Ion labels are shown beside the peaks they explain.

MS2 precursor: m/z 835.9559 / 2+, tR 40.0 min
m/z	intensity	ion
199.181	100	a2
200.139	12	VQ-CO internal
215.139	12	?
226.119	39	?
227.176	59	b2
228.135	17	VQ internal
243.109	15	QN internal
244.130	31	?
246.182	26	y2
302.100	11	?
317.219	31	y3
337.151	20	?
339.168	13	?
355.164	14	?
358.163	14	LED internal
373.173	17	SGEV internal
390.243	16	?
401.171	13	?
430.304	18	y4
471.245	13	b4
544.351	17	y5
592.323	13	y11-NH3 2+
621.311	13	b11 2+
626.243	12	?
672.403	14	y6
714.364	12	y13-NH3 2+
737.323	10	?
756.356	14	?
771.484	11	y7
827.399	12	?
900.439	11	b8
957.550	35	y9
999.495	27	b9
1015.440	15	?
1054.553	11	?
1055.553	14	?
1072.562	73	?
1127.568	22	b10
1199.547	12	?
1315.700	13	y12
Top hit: LLEDRSGEVQNLAVK [almost certain]
Modified residues: none
Monoisotopic mass: 1669.8999 Da
Precursor mass error: -1.6 ppm
Measured neutral mass: 1669.897 Da
Order taken from the database: R5-S6, G7-E8, V14-K15

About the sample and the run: Digested with trypsin. Instrument: Q Exactive; fragmentation: HCD.